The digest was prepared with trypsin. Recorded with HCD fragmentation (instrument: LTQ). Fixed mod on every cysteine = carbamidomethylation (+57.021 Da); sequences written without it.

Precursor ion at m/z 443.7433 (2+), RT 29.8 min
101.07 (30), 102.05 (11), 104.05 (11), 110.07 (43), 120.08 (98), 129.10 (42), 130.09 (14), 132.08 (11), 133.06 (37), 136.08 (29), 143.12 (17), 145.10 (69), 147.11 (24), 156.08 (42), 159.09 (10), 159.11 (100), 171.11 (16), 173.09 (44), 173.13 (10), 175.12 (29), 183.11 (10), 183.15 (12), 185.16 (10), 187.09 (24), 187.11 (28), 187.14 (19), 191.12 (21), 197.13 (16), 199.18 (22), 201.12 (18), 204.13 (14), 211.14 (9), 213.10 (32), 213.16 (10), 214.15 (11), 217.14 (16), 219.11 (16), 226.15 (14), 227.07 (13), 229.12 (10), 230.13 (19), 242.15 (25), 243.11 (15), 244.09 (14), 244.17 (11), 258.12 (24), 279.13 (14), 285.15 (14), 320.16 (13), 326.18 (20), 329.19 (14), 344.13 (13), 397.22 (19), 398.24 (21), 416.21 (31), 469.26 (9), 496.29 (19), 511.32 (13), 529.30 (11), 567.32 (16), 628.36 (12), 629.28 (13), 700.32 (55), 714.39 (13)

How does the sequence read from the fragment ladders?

A precursor at m/z 443.7433 with charge 2+ means a neutral mass of 885.472 Da.

The y ladder begins at 19.018 (water plus a proton) and is read from the C-terminus:
y1 156.08: +137.06 = H
y2 213.10: +57.02 = G
y3 326.18: +113.08 = L/I
y4 397.22: +71.04 = A
y5 496.29: +99.07 = V
y6 567.32: +71.03 = A
y7 714.39: +147.07 = F
The gap from the last y ion to the whole peptide (MH+) is 172.09, which corresponds to maybe A + T; order not shown

b ladder from the N-terminus, baseline proton = 1.007:
b2 173.09: +172.08 = maybe A + T; order not shown
b3 320.16: +147.07 = F

So far the sequence reads [172.08 Da]FAVALGH, with masses in place of the unread parts. Any L could be I.

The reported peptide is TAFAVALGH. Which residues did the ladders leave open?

172.08 = TA (calculated 172.085)
Calculated mass 885.471 Da; observed 885.472 Da.

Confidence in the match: 99%
Ions assigned: {"imm H": 110.07, "imm F": 120.08, "a2": 145.10, "y1": 156.08, "b2": 173.09, "y2": 213.10, "internal AVA": 242.15, "b3": 320.16, "y3": 326.18, "y4": 397.22, "y5": 496.29, "y6": 567.32, "y7": 714.39}